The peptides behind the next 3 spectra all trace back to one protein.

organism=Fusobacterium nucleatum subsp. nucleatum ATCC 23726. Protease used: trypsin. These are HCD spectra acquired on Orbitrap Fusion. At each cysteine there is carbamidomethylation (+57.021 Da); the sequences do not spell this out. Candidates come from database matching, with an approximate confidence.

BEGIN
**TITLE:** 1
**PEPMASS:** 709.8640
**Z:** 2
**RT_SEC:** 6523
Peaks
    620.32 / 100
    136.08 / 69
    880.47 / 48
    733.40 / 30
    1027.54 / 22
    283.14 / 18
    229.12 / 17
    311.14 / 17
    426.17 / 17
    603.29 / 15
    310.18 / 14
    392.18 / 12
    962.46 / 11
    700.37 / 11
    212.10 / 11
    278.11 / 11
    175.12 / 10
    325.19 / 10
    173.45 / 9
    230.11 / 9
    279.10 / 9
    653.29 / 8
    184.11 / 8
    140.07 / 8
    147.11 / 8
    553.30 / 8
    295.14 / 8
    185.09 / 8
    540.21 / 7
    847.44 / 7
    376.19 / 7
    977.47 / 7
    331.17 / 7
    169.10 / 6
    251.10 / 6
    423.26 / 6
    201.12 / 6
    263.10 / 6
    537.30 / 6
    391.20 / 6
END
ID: LDYFFIPAYNR
ID confidence: high
Peak assignments: 175.12 (y1) | 620.32 (y5) | 733.40 (y6) | 880.47 (y7) | 1027.54 (y8) | 229.12 (b2) | 392.18 (b3) | 603.29 (y5-NH3) | 201.12 (a2) | 169.10 (internal-PA) | 251.10 (internal-DY-CO) | 278.11 (internal-YN) | 279.10 (internal-DY) | 283.14 (internal-YF-CO) | 295.14 (internal-FF) | 311.14 (internal-YF) | 426.17 (internal-DYF) | 136.08 (imm(Y))
Apparently also in the isolation window: QTLIDFYNLYK [z=2] - 147.11 (y1) | 230.11 (b2) | 310.18 (y2) | 423.26 (y3) | 537.30 (y4) | 700.37 (y5) | 847.44 (y6) | 962.46 (y7)

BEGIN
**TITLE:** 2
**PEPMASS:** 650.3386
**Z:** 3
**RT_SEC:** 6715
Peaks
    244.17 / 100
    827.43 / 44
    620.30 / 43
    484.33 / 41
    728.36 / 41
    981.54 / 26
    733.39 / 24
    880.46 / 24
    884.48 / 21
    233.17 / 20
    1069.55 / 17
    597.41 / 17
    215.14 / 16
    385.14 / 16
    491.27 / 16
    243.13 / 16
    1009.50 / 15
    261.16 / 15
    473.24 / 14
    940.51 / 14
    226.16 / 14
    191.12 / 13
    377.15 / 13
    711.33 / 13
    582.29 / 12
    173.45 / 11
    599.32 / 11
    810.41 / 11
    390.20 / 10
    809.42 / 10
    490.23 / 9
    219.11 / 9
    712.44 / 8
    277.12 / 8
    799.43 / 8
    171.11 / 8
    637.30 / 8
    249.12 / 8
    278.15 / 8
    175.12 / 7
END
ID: KLENNEVIEFLFNDPK
ID confidence: very high
Peak assignments: 244.17 (y2) | 473.24 (y4) | 620.30 (y5) | 733.39 (y6) | 880.46 (y7) | 1009.50 (y8) | 599.32 (b5) | 728.36 (b6) | 827.43 (b7) | 940.51 (b8) | 1069.55 (b9) | 226.16 (y2-H2O) | 582.29 (b5-NH3) | 711.33 (b6-NH3) | 809.42 (b7-H2O) | 810.41 (b7-NH3) | 799.43 (a7) | 215.14 (internal-LE-CO) | 233.17 (internal-FL-CO) | 243.13 (internal-LE) | 249.12 (internal-EF-CO) | 261.16 (internal-FL) | 277.12 (internal-EF) | 377.15 (internal-FND) | 390.20 (internal-IEF) | 490.23 (internal-LFND)

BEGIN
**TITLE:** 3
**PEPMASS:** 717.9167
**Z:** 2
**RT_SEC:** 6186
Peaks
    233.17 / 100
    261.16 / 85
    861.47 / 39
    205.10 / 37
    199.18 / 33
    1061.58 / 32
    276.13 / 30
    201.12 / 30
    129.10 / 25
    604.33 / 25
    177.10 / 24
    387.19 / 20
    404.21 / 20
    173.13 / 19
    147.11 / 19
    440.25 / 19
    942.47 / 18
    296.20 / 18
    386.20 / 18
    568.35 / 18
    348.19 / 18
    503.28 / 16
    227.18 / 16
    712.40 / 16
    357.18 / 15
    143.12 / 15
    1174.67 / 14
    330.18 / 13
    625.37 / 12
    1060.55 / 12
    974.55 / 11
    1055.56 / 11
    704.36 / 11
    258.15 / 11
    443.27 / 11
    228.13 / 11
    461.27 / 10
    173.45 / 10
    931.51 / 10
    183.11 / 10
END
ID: IFISLGSITVQEK
ID confidence: very high
Peak assignments: 147.11 (y1) | 404.21 (y3) | 503.28 (y4) | 604.33 (y5) | 861.47 (y8) | 974.55 (y9) | 1061.58 (y10) | 1174.67 (y11) | 261.16 (b2) | 461.27 (b4) | 129.10 (y1-H2O) | 258.15 (y2-H2O) | 386.20 (y3-H2O) | 387.19 (y3-NH3) | 443.27 (b4-H2O) | 233.17 (a2) | 173.13 (internal-IS-CO) | 183.11 (internal-IS-H2O) | 201.12 (internal-IS) | 228.13 (internal-VQ) | 330.18 (internal-FIS-H2O) | 348.19 (internal-FIS) | 357.18 (internal-VQE)

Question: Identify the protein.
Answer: Uncharacterized protein (HMPREF0397_0071, D5RA36).

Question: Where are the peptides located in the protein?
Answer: LDYFFIPAYNR (104-114), KLENNEVIEFLFNDPK (161-176), IFISLGSITVQEK (219-231).

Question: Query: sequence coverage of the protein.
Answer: In residues: 40 of 261, or 15%.